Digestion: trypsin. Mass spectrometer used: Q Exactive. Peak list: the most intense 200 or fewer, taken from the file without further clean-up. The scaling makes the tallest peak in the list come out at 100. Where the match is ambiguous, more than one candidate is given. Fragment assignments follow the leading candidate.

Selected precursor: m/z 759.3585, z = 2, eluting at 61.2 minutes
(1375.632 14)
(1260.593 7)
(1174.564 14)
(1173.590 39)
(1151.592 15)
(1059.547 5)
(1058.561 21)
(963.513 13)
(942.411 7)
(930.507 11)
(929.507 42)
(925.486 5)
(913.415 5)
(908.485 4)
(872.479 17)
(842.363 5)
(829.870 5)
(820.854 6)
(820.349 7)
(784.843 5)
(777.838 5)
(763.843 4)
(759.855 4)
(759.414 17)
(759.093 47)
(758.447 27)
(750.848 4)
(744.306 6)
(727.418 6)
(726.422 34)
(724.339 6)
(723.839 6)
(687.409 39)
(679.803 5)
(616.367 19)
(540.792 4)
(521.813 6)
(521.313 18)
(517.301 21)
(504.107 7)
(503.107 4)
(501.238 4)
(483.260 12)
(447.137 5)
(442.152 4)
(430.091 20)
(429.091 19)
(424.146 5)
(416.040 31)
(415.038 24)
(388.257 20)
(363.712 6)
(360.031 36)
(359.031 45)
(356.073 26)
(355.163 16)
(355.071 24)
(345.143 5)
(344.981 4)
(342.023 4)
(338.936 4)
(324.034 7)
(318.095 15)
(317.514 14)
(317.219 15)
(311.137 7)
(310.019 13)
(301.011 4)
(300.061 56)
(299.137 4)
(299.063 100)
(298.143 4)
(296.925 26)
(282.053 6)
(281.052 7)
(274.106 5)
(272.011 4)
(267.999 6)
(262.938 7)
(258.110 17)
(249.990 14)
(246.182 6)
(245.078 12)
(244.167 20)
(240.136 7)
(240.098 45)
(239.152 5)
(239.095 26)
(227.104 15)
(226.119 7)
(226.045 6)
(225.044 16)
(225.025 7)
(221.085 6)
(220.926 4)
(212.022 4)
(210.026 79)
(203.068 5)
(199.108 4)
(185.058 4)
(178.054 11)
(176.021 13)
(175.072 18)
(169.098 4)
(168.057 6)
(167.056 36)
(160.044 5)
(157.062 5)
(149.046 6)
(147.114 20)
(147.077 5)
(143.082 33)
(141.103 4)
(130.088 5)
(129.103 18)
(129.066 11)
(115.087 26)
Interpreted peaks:
m/z 147.114: y1
m/z 246.182: y2
m/z 317.219: y3
m/z 388.257: y4
m/z 517.301: y5
m/z 616.367: y6
m/z 687.409: y7
m/z 872.479: y9
m/z 929.507: y10
m/z 1058.561: y11
m/z 1173.590: y12
m/z 1260.593: y13
m/z 1375.632: y14
m/z 723.839: y15^2
m/z 143.082: b2
m/z 258.110: b3
m/z 345.143: b4
m/z 129.103: y1-H2O
m/z 130.088: y1-NH3
m/z 679.803: y14-NH3^2
m/z 240.098: b3-H2O
m/z 442.152: b5-H2O
m/z 115.087: a2
m/z 750.848: precursor-NH3^2
m/z 274.106: internal-AN[+0.9840]S
m/z 318.095: internal-N[+0.9840]SD
m/z 447.137: internal-N[+0.9840]SDE
m/z 724.339: y15^2 iso1
m/z 930.507: y10 iso1
Call: AAN[+0.9840]SDEGNAAVEAAVK (0.99)
Modified residues: deamidation on N3
Elemental formula: C61H100N18O27
Precursor error: +1.3 ppm
Bonds covered: 14 of 15
Order taken from the database: N8-A9